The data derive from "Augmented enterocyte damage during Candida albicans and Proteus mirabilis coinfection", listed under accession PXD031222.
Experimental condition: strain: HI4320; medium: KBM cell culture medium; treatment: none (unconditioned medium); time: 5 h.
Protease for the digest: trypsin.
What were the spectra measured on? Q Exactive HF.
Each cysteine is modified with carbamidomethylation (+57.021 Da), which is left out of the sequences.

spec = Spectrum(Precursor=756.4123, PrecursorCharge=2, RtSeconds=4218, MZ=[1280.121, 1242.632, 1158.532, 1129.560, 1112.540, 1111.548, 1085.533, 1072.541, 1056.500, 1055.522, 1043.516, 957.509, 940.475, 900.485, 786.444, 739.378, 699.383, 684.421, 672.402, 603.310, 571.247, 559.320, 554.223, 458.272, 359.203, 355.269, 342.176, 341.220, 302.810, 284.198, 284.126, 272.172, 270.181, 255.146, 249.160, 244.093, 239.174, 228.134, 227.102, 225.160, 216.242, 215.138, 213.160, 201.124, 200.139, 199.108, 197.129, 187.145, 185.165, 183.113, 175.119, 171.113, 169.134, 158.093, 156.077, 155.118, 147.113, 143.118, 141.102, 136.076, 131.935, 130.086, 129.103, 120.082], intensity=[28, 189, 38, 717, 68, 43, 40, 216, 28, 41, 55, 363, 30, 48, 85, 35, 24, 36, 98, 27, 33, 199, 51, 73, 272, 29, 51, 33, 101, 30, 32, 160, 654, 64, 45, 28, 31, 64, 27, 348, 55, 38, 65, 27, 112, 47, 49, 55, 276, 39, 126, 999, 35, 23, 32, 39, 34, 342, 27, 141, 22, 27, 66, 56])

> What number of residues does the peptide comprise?
The peptide is 15 residues long.

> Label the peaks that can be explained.
* 143.12 = a2
* 158.09 = y1-17
* 171.11 = b2
* 175.12 = y1
* 183.11 = internal TV-18
* 185.17 = internal VI-28
* 187.15 = internal LT-28
* 197.13 = internal LT-18
* 200.14 = internal NL-28
* 201.12 = internal TV
* 213.16 = internal VI
* 215.14 = internal LT
* 228.13 = internal NL
* 255.15 = y2-17
* 270.18 = b3
* 272.17 = y2
* 284.20 = internal AVI
* 341.22 = internal AVIG
* 342.18 = y3-17
* 359.20 = y3
* 458.27 = y4
* 559.32 = y5
* 672.40 = y6
* 786.44 = y7
* 900.49 = y8
* 940.48 = y9-17
* 957.51 = y9
* 1055.52 = y10-17
* 1072.54 = y10
* 1111.55 = y11-18
* 1112.54 = y11-17
* 1129.56 = y11
* 1242.63 = y12

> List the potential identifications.
VAVIGN(deam)GNNLTVSPR [0.99]

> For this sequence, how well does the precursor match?
Computed m/z 756.4125, giving -0.2 ppm error.

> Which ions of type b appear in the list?
b2 and b3.